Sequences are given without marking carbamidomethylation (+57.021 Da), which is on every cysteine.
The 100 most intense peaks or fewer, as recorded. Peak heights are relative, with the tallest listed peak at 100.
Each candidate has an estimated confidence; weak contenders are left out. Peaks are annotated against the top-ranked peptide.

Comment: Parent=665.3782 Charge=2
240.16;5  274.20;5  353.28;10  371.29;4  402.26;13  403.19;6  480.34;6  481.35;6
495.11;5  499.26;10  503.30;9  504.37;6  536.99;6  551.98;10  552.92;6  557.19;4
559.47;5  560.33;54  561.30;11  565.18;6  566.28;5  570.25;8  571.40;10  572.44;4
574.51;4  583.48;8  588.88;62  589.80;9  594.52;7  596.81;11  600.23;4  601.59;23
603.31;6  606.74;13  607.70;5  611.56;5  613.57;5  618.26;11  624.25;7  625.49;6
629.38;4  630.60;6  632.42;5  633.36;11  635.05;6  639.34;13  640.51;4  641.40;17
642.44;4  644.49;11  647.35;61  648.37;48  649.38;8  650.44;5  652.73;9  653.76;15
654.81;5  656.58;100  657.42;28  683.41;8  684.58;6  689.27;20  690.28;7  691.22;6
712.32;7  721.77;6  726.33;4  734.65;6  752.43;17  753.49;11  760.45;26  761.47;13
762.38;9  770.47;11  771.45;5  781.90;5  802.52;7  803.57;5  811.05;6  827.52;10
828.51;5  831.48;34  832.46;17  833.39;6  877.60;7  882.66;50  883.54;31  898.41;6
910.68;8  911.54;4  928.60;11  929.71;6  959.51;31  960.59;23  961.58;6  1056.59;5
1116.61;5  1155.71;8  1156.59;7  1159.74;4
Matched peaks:
mz,ion
274.20,y2 +VR
402.26,y4 +GA
503.30,y5 +T
560.33,y6 +G
647.35,y7 +S
760.45,y8 +L
831.48,y9 +A
959.51,y10 +Q
1159.74,y12 +SI
371.29,b4
499.26,b5 +Q
570.25,b6 +A
683.41,b7 +L
770.47,b8 +S
827.52,b9 +G
928.60,b10 +T
1056.59,b12 +GA
1155.71,b13 +V
629.38,y7-H2O
240.16,b3-H2O
353.28,b4-H2O
481.35,b5-H2O
752.43,b8-H2O
656.58,precursor-H2O++
561.30,y6 M+1
761.47,y8 M+1
771.45,b8 M+1
828.51,b9 M+1
832.46,y9 M+1
929.71,b10 M+1
960.59,y10 M+1
1156.59,b13 M+1
ID: VASIQALSGTGAVR
Confidence in the match: confident
Mods: none | Observed mass: 1328.742 Da

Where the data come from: The sample was prepared from Ceratopteris richardii. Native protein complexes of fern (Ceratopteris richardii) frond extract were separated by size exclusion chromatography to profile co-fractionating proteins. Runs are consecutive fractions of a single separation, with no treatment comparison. Sample details: run type: fraction series; material: frond extract; extract: native extract, size exclusion chromatography. For digestion, trypsin was used. Mass spectrometer: Orbitrap Fusion. Fragments were measured at unit resolution, so match them within 0.5 m/z.